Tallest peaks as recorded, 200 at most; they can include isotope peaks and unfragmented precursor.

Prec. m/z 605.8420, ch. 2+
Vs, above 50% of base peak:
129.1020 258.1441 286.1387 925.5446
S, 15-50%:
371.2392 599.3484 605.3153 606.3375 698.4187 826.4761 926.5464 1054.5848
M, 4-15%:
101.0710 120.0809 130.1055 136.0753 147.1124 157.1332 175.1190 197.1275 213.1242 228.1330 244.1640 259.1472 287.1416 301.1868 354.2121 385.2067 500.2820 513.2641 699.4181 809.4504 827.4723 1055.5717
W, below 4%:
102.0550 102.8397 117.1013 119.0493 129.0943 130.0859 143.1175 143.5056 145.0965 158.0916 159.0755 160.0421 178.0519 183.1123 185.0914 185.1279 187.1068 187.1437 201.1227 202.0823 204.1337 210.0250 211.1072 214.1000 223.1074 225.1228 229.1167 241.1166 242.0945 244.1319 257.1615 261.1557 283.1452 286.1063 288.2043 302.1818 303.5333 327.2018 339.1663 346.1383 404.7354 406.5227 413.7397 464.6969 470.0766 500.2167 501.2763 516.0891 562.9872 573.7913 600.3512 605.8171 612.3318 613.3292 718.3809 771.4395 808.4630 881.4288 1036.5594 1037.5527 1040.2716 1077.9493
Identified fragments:
- 101.07: imm(Q)
- 102.06: imm(E)
- 129.10: a1
- 130.11: a1 isotope
- 158.09: y1-NH3
- 175.12: y1
- 197.13: int. PV
- 201.12: int. EV-CO
- 211.11: int. EV-H2O
- 228.13: int. VQ
- 229.12: int. EV
- 257.16: y2-NH3
- 258.14: a2
- 259.15: a2 isotope
- 286.14: b2
- 287.14: b2 isotope
- 327.20: int. VQV
- 354.21: y3-NH3
- 371.24: y3
- 385.21: b3
- 404.74: y7-H2O++
- 413.74: y7++
- 500.28: y4
- 513.26: b4
- 599.35: y5
- 600.35: y5 isotope
- 612.33: b5
- 698.42: y6
- 699.42: y6 isotope
- 808.46: y7-H2O
- 809.45: y7-NH3
- 826.48: y7
- 827.47: y7 isotope
- 925.54: y8
- 926.55: y8 isotope
- 1036.56: b9
- 1054.58: y9
Suggested sequence: (+57.02)-VEVQVVEPVR, strong
Theoretical neutral mass: 1209.6717 Da | Matched intensity: 77% | Species: Dictyostelium discoideum

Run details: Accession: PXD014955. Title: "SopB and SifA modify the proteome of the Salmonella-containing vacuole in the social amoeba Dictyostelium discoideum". Species listed for the study: Dictyostelium discoideum and Salmonella enterica subsp. enterica serovar Typhimurium str. 14028S. Sample details: fraction: gel slice 4. Digestion protease: trypsin. Which instrument and fragmentation? Q Exactive and HCD.